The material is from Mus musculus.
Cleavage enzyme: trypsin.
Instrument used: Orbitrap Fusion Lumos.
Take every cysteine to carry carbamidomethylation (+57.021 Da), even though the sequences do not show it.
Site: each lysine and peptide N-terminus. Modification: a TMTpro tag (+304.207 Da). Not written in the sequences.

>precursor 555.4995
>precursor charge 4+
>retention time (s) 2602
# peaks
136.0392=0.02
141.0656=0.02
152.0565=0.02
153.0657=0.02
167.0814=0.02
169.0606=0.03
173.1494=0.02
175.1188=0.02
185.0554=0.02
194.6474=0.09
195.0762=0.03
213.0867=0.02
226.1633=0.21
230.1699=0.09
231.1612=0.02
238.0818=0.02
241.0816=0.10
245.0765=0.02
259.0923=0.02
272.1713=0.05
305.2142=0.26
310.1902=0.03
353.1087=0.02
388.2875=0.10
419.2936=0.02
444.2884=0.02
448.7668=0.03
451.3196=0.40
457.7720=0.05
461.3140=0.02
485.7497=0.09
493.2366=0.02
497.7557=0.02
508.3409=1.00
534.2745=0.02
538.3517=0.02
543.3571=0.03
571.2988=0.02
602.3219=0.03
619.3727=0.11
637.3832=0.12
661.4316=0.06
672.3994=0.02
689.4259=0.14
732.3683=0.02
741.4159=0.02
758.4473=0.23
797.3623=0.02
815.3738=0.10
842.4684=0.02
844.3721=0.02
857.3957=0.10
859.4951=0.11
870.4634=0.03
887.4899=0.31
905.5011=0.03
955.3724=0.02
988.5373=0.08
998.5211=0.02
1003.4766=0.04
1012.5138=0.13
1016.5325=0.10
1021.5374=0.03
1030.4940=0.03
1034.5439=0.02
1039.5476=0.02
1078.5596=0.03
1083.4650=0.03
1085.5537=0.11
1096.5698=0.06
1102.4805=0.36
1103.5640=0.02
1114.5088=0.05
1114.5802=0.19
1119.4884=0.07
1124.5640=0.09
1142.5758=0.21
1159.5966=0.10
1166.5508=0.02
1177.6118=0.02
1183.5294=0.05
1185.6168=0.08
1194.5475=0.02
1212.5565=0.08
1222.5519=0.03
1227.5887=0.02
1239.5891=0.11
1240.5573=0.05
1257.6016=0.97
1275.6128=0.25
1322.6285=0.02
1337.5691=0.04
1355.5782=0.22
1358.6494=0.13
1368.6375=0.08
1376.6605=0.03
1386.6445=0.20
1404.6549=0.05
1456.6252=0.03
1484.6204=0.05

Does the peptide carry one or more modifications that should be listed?
Yes. What should be reported: phosphorylation on S4 and phosphorylation on S7.

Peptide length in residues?
Residues: 13.

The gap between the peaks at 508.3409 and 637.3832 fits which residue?
With a residue mass of 129.0426, glutamate (E) matches the gap of 129.0423.

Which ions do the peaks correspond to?
y1: 451.3196
y1++: 226.1633
y2: 508.3409
y3: 637.3832
b1: 461.3140
b1++: 231.1612
b3: 689.4259
b5++: 493.2366
b6: 1114.5088
y3-H2O: 619.3727
y3-H2O++: 310.1902
b2-NH3: 543.3571
b3-NH3: 672.3994
b4-H3PO4: 758.4473
b5-H3PO4: 887.4899
b6-H3PO4: 1016.5325
b7-H3PO4: 1183.5294
b8-H3PO4: 1240.5573
b9-H3PO4: 1355.5782
b10-H3PO4: 1484.6204
a3: 661.4316
intact tag: 305.2142

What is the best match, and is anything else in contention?
RVES(ph)EES(ph)GDEEGK
Reliability: secure

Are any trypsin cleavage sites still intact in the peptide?
Yes, 1: after R1.